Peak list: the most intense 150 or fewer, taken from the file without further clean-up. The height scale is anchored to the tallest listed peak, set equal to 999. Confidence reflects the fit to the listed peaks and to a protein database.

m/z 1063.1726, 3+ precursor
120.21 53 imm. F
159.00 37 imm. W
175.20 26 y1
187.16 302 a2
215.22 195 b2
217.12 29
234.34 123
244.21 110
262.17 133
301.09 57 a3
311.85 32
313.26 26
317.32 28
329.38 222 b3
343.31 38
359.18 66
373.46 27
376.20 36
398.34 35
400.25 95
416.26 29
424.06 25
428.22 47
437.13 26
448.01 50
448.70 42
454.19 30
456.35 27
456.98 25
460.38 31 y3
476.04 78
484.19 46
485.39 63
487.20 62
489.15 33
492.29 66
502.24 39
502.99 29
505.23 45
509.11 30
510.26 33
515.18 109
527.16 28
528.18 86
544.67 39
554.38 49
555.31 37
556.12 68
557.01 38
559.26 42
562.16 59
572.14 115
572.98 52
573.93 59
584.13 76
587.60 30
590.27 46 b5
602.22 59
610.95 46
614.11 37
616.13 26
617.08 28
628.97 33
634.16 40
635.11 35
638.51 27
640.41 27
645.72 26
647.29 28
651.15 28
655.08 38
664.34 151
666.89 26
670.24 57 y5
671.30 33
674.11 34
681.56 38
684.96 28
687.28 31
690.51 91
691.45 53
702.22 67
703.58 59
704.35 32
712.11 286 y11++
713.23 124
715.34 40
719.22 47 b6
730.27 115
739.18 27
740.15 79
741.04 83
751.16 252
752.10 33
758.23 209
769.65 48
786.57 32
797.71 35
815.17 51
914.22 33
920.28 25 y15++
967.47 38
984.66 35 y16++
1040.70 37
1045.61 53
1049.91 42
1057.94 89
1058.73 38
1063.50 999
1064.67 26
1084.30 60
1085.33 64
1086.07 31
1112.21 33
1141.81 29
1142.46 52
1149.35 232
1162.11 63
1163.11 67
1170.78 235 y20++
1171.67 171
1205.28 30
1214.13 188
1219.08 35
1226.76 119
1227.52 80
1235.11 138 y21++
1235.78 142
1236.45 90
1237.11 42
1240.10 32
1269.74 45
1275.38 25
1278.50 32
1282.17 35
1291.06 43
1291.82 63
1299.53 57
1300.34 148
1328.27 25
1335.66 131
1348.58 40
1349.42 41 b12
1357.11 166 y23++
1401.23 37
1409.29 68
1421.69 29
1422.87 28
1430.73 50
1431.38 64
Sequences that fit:
* TLNFNEEGDAEEAMVDNWRPAQPLK[Carbamyl]NR (80%)
* other (20%)
Measured neutral mass: 3186.496 Da

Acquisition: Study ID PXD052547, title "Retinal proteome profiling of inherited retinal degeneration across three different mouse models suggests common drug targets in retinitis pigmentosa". organism=Mus musculus. The study profiles the retinal proteome of three inherited retinal degeneration mouse models (rd10, RhoP23H/WT and Rpe65 knockout) against age- and sex-matched wild-type mice to find shared disease pathways and drug targets in retinitis pigmentosa. Cohorts were raised at two institutions and measured in three facilities with data-dependent or data-independent acquisition. The runs here are P23H heterozygous retinas from one data-dependent acquisition cohort. Recorded for this sample: material: retina; genotype: RhoP23H/WT heterozygous; health: retinitis pigmentosa model (autosomal dominant). The protein sample was treated with trypsin for digestion. MS2 spectra: HCD, acquired on Orbitrap Fusion Lumos. Expect fragment mass errors of up to 0.5 m/z.